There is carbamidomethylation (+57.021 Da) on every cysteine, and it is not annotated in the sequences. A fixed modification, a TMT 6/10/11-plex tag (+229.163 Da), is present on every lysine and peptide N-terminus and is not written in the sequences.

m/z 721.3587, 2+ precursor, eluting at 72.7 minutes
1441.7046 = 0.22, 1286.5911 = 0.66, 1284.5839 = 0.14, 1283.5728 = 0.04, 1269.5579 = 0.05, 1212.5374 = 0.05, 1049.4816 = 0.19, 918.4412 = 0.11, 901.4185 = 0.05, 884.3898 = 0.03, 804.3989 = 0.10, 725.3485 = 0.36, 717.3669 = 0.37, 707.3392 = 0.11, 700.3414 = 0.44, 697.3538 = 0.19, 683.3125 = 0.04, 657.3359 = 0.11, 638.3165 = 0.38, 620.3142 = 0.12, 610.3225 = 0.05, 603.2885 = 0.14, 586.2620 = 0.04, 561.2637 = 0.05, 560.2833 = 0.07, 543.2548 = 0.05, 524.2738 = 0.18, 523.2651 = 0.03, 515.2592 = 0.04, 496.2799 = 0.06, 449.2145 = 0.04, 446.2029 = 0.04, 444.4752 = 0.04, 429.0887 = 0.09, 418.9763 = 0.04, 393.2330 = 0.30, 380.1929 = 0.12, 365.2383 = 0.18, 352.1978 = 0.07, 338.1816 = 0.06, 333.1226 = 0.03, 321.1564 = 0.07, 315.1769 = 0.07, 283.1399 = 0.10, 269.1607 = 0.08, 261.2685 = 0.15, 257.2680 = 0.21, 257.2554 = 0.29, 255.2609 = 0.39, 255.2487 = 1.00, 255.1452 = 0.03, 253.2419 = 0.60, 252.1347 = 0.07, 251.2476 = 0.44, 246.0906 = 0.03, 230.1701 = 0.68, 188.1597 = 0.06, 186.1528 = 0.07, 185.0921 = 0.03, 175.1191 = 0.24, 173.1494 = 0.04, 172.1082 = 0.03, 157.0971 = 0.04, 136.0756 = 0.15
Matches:
  YMNSPPGQYR (prob. 0.99)
Mods: only the fixed ones
Calculated mass: 1440.7023 Da
Precursor error: +0.4 ppm
Share of listed intensity explained: 50%
Bond coverage: 8 of 9
Protein match: Dicarboxylate carrier UCP2 (A0A3Q2DR56)
Labelled peaks: y1 at 175.1191; y2 at 338.1816; y4 at 523.2651; y5 at 620.3142; y6 at 717.3669; y7 at 804.3989; y8 at 918.4412; y9 at 1049.4816; b1 at 393.2330; b2 at 524.2738; b3 at 638.3165; b4 at 725.3485; y2-NH3 at 321.1564; y3-NH3 at 449.2145; y5-NH3 at 603.2885; y6-NH3 at 700.3414; y8-NH3 at 901.4185; b4-H2O at 707.3392; a1 at 365.2383; a2 at 496.2799; a3 at 610.3225; a4 at 697.3538; parent at 1441.7046; int(PPG) at 252.1347; int(PGQ) at 283.1399; int(MNS) at 333.1226; int(PPGQ) at 380.1929; int(PGQY) at 446.2029; int(PPGQY) at 543.2548; Y immonium at 136.0756; intact tag at 230.1701

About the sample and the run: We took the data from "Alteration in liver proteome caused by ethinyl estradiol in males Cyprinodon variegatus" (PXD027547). The biological material was derived from Cyprinodon variegatus. Conditions of this sample: run type: fraction series; material: liver; sex: male; TMT mix: 5 ethinyl estradiol 100 ng/L pools and 5 solvent control (DMSO) pools; time: 7 days exposure. Digested with trypsin. Spectra from LTQ Orbitrap Elite.